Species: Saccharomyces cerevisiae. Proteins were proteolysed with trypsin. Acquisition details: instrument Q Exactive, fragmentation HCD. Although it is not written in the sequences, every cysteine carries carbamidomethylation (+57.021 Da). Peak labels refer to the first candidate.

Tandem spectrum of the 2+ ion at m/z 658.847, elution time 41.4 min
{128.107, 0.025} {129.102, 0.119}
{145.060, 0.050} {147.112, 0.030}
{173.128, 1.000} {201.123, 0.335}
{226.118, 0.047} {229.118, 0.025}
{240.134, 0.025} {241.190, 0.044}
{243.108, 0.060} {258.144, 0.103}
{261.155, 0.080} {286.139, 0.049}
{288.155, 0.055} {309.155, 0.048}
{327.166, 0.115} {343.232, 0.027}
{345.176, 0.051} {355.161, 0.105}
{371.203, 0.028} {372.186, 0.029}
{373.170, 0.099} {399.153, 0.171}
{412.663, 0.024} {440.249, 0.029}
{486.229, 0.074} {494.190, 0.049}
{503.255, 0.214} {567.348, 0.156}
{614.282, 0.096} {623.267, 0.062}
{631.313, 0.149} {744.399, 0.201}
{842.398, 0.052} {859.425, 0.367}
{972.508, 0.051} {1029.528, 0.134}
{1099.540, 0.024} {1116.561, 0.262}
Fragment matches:
129.102: y1-H2O
145.060: internal SG
147.112: y1
173.128: a2
201.123: b2
229.118: internal LD
240.134: internal LSG-H2O
243.108: internal QN
258.144: internal LSG
261.155: y2
286.139: internal GLD
288.155: b3
327.166: b4-H2O
345.176: b4
371.203: y3-H2O
372.186: y3-NH3
373.170: internal SGLD
440.249: b5-H2O
486.229: y4-NH3
503.255: y4
614.282: y5-NH3
631.313: y5
744.399: y6
842.398: y7-NH3
859.425: y7
972.508: y8
1029.528: y9
1099.540: y10-NH3
1116.561: y10
Likeliest peptide: SLSGLDLQNQNK
Estimated probability: 0.99
Mods: none
Monoisotopic mass: 1315.6732 Da
Share of listed intensity explained: 84%
Bonds covered: 9 of 11
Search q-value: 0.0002
From protein: RNA-binding protein PIN4 (PIN4, P34217)
Position in protein: 653-664
Neutral mass: 1315.679 Da
Residues whose order the peaks leave open: S1-L2, N9-Q10